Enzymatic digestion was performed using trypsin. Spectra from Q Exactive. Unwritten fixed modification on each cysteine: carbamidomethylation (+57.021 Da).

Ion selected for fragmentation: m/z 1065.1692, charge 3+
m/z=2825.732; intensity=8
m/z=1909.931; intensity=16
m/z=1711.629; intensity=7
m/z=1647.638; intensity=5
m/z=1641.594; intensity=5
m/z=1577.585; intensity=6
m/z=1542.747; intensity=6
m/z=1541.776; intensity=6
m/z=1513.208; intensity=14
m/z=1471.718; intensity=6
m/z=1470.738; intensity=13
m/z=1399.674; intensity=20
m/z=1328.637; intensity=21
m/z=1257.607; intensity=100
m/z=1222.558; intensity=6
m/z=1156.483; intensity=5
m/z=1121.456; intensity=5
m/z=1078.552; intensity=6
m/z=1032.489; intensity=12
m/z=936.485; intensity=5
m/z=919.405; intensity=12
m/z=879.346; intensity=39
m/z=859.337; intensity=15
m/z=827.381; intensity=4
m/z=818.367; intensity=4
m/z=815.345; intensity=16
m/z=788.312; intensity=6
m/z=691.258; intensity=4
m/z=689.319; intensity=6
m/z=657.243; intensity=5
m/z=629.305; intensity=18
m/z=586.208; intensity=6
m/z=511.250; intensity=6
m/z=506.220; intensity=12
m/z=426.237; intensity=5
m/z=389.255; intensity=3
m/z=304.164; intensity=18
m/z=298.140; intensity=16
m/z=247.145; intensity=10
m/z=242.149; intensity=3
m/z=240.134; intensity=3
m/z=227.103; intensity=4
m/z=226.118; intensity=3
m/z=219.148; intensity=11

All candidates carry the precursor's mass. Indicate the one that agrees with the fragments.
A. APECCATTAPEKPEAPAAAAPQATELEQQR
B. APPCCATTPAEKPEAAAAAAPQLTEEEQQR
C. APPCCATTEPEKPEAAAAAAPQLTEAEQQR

Answer: B

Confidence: secure
Fragment ions: 689.32 y_5 | 818.37 y_6 | 919.41 y_7 | 1032.49 y_8 | 1257.61 y_10 | 629.31 y_10^2 | 1328.64 y_11 | 1399.67 y_12 | 1470.74 y_13 | 1541.78 y_14 | 1909.93 y_18 | 1513.21 y_28^2 | 586.21 b_5 | 657.24 b_6 | 859.34 b_8 | 1156.48 b_11 | 226.12 int PQ | 227.10 int PE | 240.13 int AAP | 242.15 int QL | 298.14 int PAE | 511.25 int PEAAAA